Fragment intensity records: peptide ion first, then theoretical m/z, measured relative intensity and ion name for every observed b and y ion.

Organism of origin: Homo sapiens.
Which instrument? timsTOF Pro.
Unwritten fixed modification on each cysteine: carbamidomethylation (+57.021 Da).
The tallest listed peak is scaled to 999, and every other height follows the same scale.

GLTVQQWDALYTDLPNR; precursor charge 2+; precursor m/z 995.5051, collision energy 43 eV
• 386.215 — 795 [y3]
• 499.287 — 621 [b5]
• 499.299 — 999 [y4]
• 614.326 — 645 [y5]
• 627.346 — 574 [b6]
• 715.373 — 503 [y6]
• 813.425 — 590 [b7]
• 878.437 — 928 [y7]
• 928.452 — 252 [b8]
• 991.521 — 197 [y8]
• 1062.558 — 417 [y9]
• 1112.573 — 464 [b10]
• 1177.585 — 165 [y10]
• 1275.637 — 87 [b11]
• 1491.711 — 637 [b13]
• 1604.796 — 834 [b14]

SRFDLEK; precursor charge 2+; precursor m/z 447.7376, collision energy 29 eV
• 244.140 — 283 [b2]
• 389.239 — 417 [y3]
• 391.209 — 469 [b3]
• 504.266 — 146 [y4]
• 506.236 — 999 [b4]
• 619.320 — 443 [b5]
• 651.335 — 221 [y5]
• 748.362 — 192 [b6]

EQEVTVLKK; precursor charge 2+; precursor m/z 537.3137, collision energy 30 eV
• 258.108 — 261 [b2]
• 275.208 — 362 [y2]
• 387.151 — 228 [b3]
• 388.292 — 160 [y3]
• 487.360 — 266 [y4]
• 588.408 — 999 [y5]
• 686.336 — 199 [b6]
• 687.476 — 450 [y6]
• 816.519 — 910 [y7]
• 944.578 — 208 [y8]